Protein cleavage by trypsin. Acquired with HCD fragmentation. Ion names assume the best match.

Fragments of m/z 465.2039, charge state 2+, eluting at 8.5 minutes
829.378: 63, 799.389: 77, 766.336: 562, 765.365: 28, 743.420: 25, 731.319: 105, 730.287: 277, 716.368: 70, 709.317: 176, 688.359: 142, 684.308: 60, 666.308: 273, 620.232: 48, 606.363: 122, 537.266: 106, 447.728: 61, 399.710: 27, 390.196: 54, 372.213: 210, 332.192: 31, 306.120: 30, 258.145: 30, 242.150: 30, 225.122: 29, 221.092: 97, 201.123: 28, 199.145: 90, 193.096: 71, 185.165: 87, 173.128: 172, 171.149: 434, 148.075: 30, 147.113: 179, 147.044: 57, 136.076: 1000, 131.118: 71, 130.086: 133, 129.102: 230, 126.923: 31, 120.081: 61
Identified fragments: 147.113: y1 +K, 390.196: y3 +NE, 537.266: y4 +F, 709.317: y6 +GD, 766.336: y7 +G, 221.092: b2 +YG, 129.102: y1-H2O, 130.086: y1-NH3, 258.145: y2-H2O, 193.096: a2, 120.081: F immonium, 136.076: Y immonium
Potential peptides:
  YGGDFNEK, 99%
Mass error: +0.6 ppm
Bond coverage: 5 of 7
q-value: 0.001
Neutral mass: 928.393 Da
Order taken from the database: G3-D4, N6-E7